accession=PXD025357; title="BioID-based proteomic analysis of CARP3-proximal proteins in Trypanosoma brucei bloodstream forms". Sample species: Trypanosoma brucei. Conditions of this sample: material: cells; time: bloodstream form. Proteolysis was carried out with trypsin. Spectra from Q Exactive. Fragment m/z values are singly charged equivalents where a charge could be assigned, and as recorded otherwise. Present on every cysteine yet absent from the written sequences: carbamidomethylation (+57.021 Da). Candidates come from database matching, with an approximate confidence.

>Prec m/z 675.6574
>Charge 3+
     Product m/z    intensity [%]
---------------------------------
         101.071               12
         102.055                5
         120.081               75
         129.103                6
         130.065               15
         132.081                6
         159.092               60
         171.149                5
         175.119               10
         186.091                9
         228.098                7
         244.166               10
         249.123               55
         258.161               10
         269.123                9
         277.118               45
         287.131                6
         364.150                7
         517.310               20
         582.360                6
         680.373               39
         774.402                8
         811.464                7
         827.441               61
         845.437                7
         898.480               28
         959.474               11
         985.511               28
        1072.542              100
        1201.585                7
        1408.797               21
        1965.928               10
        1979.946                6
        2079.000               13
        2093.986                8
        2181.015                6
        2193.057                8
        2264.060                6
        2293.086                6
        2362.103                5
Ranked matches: {"TATCVAFTDVNAEDQAALK": "toss-up, 60%"}
Labelled peaks:
101.071 → Imm-Q
102.055 → Imm-E
120.081 → Imm-F
129.103 → y1-H2O
364.150 → int FTD
774.402 → y7
827.441 → y8-H2O
845.437 → y8
959.474 → y9